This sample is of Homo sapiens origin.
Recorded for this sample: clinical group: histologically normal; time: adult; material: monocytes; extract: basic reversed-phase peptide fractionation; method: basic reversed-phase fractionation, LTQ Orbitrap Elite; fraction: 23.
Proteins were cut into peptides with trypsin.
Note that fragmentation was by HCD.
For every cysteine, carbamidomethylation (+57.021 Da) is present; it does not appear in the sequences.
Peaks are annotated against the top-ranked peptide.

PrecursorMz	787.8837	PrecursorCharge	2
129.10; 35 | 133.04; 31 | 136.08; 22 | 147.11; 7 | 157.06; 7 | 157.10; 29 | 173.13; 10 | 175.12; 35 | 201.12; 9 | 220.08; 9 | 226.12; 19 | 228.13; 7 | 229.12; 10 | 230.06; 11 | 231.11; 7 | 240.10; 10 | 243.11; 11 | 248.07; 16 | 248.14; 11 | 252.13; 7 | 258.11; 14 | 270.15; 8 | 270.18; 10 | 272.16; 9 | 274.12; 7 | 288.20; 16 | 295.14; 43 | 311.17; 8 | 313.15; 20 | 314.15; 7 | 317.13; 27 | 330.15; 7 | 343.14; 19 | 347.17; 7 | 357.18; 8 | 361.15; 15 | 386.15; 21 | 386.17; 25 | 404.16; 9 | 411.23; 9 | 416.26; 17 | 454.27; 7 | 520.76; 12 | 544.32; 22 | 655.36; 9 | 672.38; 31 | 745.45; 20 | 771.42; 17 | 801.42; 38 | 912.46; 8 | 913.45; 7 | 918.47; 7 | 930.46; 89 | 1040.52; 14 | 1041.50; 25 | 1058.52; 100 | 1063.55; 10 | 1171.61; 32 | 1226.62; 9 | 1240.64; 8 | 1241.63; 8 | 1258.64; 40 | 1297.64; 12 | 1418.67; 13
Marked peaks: {"y1 +R": 175.12, "y2 +L": 288.20, "y3 +Q": 416.26, "y4 +Q": 544.32, "y5 +Q": 672.38, "y6 +E": 801.42, "y7 +E": 930.46, "y8 +Q": 1058.52, "y9 +L": 1171.61, "y10 +S": 1258.64, "y11 +C": 1418.67, "b1 +[Carbamyl]-I": 157.10, "b2 +C": 317.13, "b3 +S": 404.16, "y5-NH3": 655.36, "y7-H2O": 912.46, "y8-H2O": 1040.52, "y8-NH3": 1041.50, "y8-H2O 2+": 520.76, "b3-H2O": 386.15, "a1": 129.10, "int SL-CO": 173.13, "int SL": 201.12, "int CS-CO": 220.08, "int CS-H2O": 230.06, "int QE-H2O": 240.10, "int CS": 248.07, "int QE": 258.11, "int CSL-H2O": 343.14, "int CSL": 361.15, "int EQQ": 386.17, "imm. C(cam)": 133.04}
Suggested sequence: [Carbamyl]-ICSLQEEQQQLR (very strong, 99%)
Elemental formula: C63H107N21O24S; Theoretical neutral mass: 1573.7519 Da; Bond coverage: 11 of 11; Organism: Homo sapiens; Order not fixed by the main ion series: none